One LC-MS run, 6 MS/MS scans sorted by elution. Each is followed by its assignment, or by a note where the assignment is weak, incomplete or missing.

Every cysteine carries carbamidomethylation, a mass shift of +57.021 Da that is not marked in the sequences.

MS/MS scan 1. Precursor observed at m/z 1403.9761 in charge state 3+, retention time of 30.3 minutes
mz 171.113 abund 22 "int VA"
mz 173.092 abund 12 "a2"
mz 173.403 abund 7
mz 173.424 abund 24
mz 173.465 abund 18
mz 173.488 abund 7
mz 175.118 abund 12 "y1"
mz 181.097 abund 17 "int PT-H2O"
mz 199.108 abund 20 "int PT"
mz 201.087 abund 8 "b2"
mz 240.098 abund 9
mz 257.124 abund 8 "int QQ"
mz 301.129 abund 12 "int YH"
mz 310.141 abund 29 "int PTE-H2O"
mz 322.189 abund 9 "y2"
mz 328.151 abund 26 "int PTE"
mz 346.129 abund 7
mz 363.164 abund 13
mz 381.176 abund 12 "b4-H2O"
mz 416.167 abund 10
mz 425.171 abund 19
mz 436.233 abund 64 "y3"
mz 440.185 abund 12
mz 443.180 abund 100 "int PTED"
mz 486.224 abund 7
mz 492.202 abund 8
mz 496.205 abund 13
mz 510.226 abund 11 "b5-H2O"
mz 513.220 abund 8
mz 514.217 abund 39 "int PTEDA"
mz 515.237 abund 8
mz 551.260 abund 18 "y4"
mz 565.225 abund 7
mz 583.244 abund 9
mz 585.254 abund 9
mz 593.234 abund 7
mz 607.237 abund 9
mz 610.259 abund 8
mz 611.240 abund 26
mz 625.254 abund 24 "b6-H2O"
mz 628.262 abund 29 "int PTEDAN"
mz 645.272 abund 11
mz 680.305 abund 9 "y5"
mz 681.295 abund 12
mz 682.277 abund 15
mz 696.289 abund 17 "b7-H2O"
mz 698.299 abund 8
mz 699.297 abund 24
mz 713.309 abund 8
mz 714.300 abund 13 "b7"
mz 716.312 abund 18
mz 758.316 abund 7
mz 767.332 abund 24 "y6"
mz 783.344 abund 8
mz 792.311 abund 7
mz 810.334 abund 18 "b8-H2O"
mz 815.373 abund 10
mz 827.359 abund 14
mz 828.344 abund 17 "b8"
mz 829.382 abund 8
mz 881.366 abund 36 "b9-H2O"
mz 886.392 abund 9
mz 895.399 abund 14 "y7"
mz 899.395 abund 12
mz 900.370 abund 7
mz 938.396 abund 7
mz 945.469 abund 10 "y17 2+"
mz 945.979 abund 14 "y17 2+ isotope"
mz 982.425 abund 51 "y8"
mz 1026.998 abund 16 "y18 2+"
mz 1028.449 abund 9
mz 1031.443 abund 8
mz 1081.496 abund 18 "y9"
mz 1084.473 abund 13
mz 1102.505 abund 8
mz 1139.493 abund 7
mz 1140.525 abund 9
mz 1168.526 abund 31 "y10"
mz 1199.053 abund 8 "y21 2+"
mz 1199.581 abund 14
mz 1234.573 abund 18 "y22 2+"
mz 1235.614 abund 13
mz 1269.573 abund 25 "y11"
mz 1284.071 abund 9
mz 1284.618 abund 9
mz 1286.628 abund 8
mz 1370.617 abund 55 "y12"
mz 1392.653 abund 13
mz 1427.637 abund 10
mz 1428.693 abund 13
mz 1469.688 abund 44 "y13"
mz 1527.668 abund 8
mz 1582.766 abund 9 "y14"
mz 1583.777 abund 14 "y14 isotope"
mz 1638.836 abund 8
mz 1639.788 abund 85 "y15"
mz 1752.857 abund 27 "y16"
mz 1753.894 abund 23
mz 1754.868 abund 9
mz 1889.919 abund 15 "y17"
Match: EAPTEDANAQQEAASEVATQDYHIGIVTTSVSQSEDNFR selected as M+1
Confidence: 50%
Other candidates: EAPTEDANAQQEAASEVATQ[+0.9840]DYHIGIVTTSVSQSEDNFR, probability 45%
The 1 Da shift has two readings: isotope or deamidation.

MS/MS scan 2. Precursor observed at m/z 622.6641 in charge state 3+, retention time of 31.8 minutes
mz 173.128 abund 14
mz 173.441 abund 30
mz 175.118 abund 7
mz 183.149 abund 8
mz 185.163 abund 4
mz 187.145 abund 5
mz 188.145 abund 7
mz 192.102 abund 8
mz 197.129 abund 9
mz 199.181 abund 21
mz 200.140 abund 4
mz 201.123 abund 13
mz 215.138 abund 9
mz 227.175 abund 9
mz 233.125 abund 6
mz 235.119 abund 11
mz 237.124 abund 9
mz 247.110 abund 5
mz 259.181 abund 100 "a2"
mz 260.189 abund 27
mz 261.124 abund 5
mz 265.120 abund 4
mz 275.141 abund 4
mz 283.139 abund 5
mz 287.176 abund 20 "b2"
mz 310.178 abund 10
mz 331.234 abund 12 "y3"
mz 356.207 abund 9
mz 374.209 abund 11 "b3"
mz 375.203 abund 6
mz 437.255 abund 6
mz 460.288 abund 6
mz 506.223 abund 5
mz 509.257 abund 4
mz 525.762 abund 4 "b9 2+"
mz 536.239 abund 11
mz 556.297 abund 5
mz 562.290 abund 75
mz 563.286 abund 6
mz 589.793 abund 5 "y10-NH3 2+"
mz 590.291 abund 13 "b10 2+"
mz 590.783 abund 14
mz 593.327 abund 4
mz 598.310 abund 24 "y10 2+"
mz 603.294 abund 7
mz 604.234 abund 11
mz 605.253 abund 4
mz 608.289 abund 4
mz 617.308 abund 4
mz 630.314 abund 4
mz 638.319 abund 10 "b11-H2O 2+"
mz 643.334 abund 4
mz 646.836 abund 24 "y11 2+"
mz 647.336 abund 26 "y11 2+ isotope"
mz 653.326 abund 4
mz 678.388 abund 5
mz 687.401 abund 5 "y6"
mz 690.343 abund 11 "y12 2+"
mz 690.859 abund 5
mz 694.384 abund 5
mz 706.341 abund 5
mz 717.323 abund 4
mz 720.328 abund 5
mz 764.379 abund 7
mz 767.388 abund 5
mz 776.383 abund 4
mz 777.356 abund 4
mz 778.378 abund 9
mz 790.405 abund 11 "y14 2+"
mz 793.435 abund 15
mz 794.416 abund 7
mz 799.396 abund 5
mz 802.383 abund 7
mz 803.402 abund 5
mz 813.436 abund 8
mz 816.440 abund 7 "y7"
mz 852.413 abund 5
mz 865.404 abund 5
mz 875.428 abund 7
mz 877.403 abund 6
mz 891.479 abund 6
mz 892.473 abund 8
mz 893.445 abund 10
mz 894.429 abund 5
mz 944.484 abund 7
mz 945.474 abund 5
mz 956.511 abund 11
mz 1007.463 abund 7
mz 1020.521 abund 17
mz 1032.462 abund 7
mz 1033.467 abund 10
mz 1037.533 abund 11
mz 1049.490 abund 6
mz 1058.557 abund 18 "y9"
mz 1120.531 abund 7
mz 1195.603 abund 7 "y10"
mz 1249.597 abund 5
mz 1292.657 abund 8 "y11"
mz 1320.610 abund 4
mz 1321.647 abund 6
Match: [+26.0157]-LFSISPHNQENLEAIK
Confidence: 80%
Other candidates: something unlisted, probability 20%

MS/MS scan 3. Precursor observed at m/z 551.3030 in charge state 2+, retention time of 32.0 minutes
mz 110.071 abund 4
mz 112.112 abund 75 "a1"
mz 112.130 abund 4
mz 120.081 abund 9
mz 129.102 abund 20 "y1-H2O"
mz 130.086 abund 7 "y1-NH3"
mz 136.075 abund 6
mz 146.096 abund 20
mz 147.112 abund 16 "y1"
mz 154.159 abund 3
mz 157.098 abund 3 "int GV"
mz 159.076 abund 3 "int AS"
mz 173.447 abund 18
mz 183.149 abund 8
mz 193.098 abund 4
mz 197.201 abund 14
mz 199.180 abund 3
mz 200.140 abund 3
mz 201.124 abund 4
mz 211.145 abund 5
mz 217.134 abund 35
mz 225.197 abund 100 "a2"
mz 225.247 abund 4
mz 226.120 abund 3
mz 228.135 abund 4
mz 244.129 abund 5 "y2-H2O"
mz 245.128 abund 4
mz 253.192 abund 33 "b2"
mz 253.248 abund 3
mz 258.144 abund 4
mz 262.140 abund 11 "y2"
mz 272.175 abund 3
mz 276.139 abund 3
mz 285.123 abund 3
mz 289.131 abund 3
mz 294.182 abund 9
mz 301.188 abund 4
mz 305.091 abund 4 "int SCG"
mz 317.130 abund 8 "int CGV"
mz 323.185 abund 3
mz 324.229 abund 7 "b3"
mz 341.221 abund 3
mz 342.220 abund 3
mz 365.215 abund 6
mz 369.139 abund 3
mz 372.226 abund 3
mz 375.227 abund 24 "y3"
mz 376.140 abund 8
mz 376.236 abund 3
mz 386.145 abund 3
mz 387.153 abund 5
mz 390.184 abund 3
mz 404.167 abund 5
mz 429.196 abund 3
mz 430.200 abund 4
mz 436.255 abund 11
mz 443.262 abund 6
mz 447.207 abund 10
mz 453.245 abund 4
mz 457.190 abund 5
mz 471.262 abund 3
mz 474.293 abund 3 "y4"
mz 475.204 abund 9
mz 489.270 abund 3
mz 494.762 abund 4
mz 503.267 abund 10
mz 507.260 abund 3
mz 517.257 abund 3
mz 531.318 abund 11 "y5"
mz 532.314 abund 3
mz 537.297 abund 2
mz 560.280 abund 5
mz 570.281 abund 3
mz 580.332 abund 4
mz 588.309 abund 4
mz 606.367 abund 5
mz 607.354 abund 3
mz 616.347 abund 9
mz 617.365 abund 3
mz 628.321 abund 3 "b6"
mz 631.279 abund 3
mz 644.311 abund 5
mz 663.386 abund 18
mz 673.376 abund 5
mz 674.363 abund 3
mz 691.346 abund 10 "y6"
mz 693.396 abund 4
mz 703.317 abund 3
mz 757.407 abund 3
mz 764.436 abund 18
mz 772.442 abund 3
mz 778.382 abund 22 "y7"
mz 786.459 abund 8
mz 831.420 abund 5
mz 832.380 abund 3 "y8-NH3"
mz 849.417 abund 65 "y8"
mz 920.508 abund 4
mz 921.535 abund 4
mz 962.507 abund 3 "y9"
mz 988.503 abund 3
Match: [+26.0157]-ILASCGVLDK
Confidence: 75%
Other candidates: something unlisted, probability 25%

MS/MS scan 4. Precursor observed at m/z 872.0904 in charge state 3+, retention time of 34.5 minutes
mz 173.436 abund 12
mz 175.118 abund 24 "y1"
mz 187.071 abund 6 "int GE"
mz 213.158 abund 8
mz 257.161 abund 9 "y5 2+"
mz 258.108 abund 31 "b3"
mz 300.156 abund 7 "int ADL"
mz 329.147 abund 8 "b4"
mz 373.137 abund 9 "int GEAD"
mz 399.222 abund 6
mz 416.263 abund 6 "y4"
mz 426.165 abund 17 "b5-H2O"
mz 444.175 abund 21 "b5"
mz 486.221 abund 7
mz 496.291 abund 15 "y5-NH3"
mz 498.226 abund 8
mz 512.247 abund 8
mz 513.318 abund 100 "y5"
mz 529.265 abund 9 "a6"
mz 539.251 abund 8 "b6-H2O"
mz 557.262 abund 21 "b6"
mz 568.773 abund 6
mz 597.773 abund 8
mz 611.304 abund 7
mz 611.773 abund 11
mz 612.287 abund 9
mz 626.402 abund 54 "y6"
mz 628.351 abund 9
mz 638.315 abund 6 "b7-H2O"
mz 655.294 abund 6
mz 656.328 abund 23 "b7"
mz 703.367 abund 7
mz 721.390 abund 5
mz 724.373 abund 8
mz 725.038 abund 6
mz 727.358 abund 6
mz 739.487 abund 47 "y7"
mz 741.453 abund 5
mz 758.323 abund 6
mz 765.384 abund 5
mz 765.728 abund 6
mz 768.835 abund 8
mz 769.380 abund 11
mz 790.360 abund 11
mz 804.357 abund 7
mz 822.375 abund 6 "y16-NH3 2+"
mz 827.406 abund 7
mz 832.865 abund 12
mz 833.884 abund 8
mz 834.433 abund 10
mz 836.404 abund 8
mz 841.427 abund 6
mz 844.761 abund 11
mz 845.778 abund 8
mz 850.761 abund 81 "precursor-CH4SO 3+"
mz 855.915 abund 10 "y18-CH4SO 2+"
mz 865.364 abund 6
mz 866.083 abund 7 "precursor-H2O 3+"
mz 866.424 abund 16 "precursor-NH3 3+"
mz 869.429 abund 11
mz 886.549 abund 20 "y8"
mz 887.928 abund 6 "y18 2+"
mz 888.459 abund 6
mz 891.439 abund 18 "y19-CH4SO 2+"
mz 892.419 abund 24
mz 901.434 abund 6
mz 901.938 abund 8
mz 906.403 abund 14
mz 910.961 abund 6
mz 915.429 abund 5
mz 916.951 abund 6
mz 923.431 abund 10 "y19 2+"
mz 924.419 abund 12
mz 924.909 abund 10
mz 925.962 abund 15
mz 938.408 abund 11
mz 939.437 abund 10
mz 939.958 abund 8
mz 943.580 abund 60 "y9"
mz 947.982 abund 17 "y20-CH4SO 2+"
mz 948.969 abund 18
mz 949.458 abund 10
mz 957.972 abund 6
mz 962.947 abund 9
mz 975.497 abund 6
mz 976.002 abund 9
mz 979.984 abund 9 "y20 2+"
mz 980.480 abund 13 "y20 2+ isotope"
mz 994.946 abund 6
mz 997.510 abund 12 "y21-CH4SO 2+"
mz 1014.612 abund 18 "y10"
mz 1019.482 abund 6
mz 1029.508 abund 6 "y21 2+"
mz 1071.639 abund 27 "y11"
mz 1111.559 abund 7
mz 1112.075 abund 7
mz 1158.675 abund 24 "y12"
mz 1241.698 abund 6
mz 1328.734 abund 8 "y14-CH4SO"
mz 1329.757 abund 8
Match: AGEADLVIAGGTESM[+15.9949]SGAGFILPGAIR with a potassium ion in place of a proton (+37.956 Da) (unlocalised)
Confidence: 90%

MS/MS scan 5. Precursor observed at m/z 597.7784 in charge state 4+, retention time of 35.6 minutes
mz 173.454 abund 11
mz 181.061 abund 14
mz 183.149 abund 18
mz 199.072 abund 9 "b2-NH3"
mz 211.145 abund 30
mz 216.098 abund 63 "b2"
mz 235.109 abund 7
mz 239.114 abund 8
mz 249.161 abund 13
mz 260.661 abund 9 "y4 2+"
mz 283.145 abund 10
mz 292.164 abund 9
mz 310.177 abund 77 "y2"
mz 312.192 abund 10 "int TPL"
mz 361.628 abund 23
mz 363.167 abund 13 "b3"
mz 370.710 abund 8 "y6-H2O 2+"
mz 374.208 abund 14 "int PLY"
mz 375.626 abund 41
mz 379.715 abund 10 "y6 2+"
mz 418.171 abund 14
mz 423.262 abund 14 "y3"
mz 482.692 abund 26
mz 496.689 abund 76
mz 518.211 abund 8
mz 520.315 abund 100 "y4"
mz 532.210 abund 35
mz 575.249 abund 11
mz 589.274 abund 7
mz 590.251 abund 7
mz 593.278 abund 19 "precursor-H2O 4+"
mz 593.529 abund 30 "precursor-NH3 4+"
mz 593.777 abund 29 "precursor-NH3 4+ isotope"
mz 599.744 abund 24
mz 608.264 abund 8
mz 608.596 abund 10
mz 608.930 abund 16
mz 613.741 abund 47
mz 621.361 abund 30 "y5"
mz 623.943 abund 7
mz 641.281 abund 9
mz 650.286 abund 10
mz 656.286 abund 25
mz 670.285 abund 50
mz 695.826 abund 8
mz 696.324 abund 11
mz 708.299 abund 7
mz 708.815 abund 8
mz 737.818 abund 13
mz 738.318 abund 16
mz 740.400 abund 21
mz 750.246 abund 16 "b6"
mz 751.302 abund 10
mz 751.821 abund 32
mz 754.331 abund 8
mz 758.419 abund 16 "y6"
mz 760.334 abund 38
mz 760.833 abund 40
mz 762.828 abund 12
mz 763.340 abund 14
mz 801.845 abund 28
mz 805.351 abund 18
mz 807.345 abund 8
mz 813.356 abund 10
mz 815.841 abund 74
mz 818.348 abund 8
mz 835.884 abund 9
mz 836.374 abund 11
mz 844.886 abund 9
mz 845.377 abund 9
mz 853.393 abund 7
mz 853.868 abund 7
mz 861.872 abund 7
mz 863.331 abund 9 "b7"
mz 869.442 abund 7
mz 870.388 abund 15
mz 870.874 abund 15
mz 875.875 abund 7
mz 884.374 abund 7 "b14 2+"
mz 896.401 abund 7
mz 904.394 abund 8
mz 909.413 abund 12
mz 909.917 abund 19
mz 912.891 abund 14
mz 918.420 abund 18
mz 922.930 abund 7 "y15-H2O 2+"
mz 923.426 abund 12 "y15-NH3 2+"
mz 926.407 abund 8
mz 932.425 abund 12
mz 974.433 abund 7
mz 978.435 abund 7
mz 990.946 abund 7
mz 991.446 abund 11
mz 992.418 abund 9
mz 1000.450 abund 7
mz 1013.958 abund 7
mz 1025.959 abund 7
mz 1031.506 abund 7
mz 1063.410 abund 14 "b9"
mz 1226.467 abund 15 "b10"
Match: SQFYGEIEAYLYQHTPLYK + a calcium ion in place of two protons (+37.947 Da) (site open)
Confidence: 90%

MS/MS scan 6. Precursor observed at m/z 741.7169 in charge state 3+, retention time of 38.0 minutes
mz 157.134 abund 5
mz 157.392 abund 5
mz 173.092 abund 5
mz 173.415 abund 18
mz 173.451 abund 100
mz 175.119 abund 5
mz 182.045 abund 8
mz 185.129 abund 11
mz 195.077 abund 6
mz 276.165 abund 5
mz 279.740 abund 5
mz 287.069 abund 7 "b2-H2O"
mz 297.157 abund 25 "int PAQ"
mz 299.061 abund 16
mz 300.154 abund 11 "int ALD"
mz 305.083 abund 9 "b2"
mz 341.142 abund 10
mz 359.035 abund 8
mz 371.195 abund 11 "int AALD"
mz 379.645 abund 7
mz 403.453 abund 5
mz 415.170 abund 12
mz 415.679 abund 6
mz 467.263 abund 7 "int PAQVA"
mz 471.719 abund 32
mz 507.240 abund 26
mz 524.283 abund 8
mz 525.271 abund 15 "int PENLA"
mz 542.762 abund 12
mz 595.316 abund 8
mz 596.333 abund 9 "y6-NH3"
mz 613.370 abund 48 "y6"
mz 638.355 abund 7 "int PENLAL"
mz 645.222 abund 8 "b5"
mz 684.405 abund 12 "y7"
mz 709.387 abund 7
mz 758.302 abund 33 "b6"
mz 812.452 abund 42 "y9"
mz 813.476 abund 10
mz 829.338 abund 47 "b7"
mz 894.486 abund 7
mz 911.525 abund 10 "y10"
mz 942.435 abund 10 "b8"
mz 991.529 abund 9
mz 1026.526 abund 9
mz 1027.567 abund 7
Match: [+42.0106]-DM[+15.9949]PENLALAALDVAGAPAQVAK
Confidence: 35%
Other candidates: something unlisted, probability 65%

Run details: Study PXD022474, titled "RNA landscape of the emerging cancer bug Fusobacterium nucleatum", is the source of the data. Organism: Fusobacterium nucleatum subsp. nucleatum ATCC 23726. Conditions of this sample: strain: ATCC 23726. Proteins were cut into peptides with trypsin. Instrument: Orbitrap Fusion; fragmentation: HCD.